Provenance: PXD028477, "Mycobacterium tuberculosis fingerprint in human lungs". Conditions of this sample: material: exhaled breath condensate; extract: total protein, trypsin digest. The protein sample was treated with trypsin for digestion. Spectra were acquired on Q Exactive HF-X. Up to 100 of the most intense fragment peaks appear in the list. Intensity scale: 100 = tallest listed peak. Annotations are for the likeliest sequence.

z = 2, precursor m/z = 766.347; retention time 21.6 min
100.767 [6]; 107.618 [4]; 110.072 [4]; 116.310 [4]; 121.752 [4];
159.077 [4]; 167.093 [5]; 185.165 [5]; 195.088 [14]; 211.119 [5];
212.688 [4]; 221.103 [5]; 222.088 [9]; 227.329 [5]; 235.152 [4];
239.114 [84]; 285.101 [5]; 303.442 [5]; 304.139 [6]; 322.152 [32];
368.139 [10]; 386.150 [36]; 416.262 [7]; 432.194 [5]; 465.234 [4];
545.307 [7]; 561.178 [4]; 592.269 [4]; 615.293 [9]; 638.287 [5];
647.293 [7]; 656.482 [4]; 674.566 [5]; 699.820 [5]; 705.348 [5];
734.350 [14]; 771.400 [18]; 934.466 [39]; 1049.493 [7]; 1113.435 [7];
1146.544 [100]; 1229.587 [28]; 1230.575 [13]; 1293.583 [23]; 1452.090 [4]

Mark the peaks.
110.072: imm. H, 211.119: a2, 221.103: b2-18, 239.114: b2, 285.101: internal-HM[Oxidation], 322.152: b3-64, 368.139: b3-18, 386.150: b3, 416.262: y4, 545.307: y5, 615.293: y11-64(2+), 638.287: y11-18(2+), 647.293: y11(2+), 734.350: prec-64(2+), 771.400: y7, 934.466: y8, 1049.493: y9, 1146.544: y10, 1229.587: y11-64, 1293.583: y11

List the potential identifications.
THM[Oxidation]PDYPEEGALR (prob. 99%)

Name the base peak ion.
The ion observed at m/z 1146.544 is y10. It represents the last 10 residues (PDYPEEGALR), charge 1+.